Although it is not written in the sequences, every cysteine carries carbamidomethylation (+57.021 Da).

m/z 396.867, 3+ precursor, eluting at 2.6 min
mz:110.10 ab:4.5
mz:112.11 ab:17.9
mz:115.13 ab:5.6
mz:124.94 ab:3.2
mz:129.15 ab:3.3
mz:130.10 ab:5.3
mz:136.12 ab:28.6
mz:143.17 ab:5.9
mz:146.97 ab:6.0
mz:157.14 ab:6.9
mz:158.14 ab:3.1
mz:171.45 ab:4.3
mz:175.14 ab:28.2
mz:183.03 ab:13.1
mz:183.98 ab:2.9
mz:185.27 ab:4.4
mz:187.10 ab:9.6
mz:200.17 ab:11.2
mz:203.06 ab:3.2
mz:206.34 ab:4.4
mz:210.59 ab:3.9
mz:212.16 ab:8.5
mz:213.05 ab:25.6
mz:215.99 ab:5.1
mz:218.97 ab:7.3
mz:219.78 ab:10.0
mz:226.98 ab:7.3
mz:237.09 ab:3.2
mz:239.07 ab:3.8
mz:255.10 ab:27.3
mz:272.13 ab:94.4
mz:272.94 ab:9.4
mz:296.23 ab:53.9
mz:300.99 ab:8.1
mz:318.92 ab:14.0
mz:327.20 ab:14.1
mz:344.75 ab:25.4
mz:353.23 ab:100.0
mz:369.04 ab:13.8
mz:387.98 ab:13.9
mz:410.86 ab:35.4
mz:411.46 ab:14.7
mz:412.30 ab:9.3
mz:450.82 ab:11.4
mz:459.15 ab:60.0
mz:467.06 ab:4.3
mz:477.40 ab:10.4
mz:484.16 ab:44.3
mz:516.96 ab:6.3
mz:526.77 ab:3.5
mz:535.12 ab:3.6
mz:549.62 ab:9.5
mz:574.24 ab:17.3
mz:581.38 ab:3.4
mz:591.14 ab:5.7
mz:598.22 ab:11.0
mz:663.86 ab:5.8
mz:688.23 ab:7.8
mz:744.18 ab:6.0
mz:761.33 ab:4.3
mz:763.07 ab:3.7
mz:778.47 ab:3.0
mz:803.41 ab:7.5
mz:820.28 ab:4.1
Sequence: RDYRDNPPR
ID confidence: 40%
Other candidates: RDYDRNPPR (30%)
Observed mass: 1187.579 Da
Labelled peaks (first sequence): {"272.13": "y2 or b2", "459.15": "y7++ or b7++", "296.23": "b4++", "410.86": "b6++", "136.12": "imm. Y", "175.14": "y1", "255.10": "b2-NH3 or y2-NH3", "344.75": "b5-H2O++ or y8+++", "574.24": "b4-NH3", "598.22": "y5", "820.28": "b6", "129.15": "a1"}

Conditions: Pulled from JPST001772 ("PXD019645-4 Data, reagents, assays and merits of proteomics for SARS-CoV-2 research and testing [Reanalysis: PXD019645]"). Proteolytic enzyme: trypsin. Data were collected on Orbitrap Fusion Lumos. Low-resolution MS/MS; allow 0.5 m/z on fragment masses.